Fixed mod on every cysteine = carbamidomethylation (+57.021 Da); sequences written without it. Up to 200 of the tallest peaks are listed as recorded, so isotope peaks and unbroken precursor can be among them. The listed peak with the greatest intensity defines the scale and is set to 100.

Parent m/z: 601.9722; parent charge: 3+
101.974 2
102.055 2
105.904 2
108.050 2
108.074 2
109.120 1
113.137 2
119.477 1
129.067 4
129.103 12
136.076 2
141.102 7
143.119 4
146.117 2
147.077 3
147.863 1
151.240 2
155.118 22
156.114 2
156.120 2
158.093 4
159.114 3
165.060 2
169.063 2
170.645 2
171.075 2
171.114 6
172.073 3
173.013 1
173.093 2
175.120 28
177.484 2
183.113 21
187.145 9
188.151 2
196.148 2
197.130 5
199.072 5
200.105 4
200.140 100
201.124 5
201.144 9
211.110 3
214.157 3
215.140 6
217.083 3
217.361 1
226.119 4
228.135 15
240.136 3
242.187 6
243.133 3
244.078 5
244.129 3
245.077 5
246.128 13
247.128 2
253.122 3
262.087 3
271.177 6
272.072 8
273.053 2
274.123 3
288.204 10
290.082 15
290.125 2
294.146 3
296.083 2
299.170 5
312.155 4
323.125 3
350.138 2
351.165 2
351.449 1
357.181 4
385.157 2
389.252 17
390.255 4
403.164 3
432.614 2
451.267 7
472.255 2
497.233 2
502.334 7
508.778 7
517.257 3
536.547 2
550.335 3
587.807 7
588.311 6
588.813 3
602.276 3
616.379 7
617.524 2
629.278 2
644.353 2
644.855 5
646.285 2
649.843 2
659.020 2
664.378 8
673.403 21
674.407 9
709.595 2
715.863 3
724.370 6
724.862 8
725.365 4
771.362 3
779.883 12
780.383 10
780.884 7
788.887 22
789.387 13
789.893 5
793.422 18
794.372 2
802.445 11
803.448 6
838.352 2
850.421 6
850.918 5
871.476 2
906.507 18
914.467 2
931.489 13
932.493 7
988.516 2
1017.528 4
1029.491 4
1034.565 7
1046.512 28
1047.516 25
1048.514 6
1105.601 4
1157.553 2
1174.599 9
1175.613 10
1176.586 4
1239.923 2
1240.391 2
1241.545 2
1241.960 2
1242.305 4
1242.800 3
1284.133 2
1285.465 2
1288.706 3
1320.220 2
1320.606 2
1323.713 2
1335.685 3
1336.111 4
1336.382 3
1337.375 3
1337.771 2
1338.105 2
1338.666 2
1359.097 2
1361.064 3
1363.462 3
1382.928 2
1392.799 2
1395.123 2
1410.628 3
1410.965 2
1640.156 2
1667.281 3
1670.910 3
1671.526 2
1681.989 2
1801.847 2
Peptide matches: {"NIECLKDEEGNLTIR": "very high"}
Mods: only the fixed ones | Explained intensity: 57% | Bond coverage: 13 of 14 | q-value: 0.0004 | Measured neutral mass: 1802.895 Da
Explained peaks: E immonium 102.055 | y1-NH3+ 158.093 | GN internal 172.073 | y1+ 175.120 | LT-CO internal 187.145 | LT-H2O internal 197.130 | a2+ 200.140 | a2+ M+1 201.144 | b2-NH3+ 211.110 | LT internal 215.140 | DE-CO internal 217.083 | b2+ 228.135 | LK internal 242.187 | IE internal 243.133 | KD internal 244.129 | DE internal 245.077 | CL-CO internal 246.128 | EC-CO internal 262.087 | y2-NH3+ 271.177 | EC-H2O internal 272.072 | CL internal 274.123 | y2+ 288.204 | EC internal 290.082 | b3+ 357.181 | IEC-H2O internal 385.157 | y3+ 389.252 | y3+ M+1 390.255 | IEC internal 403.164 | y4+ 502.334 | y10++ 587.807 | y10++ M+1 588.311 | y10++ M+2 588.813 | y5+ 616.379 | y11++ 644.353 | y6+ 673.403 | y6+ M+1 674.407 | y12-NH3++ 715.863 | y12++ 724.370 | y13-H2O++ 779.883 | y13-H2O++ M+1 780.383 | y13-H2O++ M+2 780.884 | y13++ 788.887 | y13++ M+1 789.387 | y13++ M+2 789.893 | y7+ 802.445 | y7+ M+1 803.448 | y8-NH3+ 914.467 | y8+ 931.489 | y8+ M+1 932.493 | y9-NH3+ 1029.491 | y9+ 1046.512 | y9+ M+1 1047.516 | y9+ M+2 1048.514 | y10+ 1174.599

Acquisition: The material is from Mytilus galloprovincialis. Digestive gland homogenised in RIPA buffer; 100 µg protein digested by FASP with trypsin, STAGE-tip cleanup; nano RSLC separation, positive ESI on Orbitrap Velos Pro, data-dependent top-10 CID, label-free. Experimental condition: material: digestive gland. Protein digestion was performed with trypsin. Acquired on LTQ Orbitrap Velos.